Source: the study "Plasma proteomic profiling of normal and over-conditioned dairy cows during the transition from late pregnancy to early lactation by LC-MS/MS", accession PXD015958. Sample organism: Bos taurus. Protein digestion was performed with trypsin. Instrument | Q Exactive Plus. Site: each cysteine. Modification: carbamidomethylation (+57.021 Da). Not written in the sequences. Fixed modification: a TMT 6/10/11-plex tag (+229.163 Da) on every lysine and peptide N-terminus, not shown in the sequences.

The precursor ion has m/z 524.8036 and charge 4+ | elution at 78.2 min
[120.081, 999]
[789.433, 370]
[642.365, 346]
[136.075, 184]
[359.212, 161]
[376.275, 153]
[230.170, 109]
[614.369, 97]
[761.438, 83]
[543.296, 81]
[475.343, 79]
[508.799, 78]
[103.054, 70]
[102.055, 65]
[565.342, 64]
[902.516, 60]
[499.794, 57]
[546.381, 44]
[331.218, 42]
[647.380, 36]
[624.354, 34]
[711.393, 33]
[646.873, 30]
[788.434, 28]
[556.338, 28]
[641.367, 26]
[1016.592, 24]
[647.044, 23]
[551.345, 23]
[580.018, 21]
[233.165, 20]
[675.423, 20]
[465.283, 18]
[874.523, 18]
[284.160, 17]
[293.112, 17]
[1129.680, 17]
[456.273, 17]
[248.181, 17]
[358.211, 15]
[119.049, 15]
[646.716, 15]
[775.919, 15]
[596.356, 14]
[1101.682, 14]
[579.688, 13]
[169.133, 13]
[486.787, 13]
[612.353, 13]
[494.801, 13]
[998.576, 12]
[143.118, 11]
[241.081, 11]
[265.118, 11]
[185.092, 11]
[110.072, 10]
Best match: RTEVLTSLYEEAVK - confident, 98%
Modifications: only the fixed ones
Elemental formula: C88[13C]8H160N20[15N]2O29
Precursor mass error: -3.7 ppm
Cleavages seen: 8 of 13
From protein: Alpha-2-macroglobulin (A2M, Q7SIH1)
Protein positions: 1200-1213
Annotated peaks: imm. E 102.055; imm. Y 136.075; intact tag 230.170; y1 376.275; b6(2+) 465.283; y2 475.343; b7-H2O(2+) 499.794; b7(2+) 508.799; y3 546.381; b8-H2O(2+) 556.338; b8(2+) 565.342; b9(2+) 646.873; b9(2+)+i 647.380; y4 675.423; b10(2+) 711.393; b11(2+) 775.919; b7-H2O 998.576; b7 1016.592; a8 1101.682; b8 1129.680